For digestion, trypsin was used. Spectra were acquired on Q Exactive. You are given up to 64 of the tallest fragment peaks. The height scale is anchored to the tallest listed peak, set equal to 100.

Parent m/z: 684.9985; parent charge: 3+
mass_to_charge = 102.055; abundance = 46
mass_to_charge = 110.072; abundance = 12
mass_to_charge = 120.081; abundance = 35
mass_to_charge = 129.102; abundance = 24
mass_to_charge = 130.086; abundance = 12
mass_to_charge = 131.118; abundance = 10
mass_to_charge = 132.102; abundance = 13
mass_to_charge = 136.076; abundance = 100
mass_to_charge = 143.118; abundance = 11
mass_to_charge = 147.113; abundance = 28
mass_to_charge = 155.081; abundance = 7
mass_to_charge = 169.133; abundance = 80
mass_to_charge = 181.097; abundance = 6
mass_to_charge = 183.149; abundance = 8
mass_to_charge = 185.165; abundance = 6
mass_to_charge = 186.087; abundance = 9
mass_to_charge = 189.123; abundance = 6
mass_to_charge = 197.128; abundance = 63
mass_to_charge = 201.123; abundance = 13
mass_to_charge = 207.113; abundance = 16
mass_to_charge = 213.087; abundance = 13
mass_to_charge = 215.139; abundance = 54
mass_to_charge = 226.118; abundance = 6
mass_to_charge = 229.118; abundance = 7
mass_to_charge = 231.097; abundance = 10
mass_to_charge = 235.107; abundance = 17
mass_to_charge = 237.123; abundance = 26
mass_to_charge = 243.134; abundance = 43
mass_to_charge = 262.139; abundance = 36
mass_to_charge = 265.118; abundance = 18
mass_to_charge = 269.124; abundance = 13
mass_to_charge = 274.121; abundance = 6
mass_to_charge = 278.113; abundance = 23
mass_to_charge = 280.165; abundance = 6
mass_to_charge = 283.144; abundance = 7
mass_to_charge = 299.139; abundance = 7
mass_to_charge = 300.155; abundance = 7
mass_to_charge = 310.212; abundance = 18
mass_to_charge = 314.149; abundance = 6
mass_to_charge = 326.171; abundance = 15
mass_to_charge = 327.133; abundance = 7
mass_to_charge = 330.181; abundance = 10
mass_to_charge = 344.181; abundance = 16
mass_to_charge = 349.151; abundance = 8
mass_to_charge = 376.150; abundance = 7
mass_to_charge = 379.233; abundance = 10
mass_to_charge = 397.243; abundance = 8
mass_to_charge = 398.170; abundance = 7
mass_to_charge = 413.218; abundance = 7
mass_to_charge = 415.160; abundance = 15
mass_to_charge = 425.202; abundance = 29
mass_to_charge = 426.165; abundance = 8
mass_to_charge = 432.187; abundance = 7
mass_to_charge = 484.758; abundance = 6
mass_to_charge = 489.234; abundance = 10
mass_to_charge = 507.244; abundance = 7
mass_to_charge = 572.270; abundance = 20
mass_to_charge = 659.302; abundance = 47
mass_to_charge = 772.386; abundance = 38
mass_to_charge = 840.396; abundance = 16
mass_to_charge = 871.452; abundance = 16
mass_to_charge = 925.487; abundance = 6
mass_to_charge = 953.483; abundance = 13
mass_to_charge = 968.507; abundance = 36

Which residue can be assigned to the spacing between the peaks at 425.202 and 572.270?
The separation is 147.068, consistent with phenylalanine (F) at residue mass 147.068.

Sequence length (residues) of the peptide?
It contains 17 residues.

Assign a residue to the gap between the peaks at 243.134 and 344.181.
The difference is 101.047, which corresponds to threonine (T), residue mass 101.048.

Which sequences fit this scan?
LETYYNATEPVISFYDK, probability 0.99

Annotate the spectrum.
102.055,imm E
120.081,imm F
129.102,y1-H2O
130.086,y1-NH3
136.076,imm Y
147.113,y1
169.133,int. PV-CO
186.087,int. NA
197.128,int. PV
201.123,int. IS
207.113,int. SF-CO
213.087,int. ET-H2O
215.139,a2
231.097,int. ET
235.107,int. SF
237.123,int. TY-CO
243.134,b2
262.139,y2
265.118,int. TY
278.113,int. YN
299.139,int. YY-CO
310.212,int. PVI
326.171,b3-H2O
327.133,int. YY
344.181,b3
349.151,int. YNA
397.243,int. PVIS
398.170,int. SFY
425.202,y3
426.165,int. FYD
484.758,y8++
489.234,b4-H2O
507.244,b4
572.270,y4
659.302,y5
772.386,y6
871.452,y7
968.507,y8

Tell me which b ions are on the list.
b2, b3 and b4.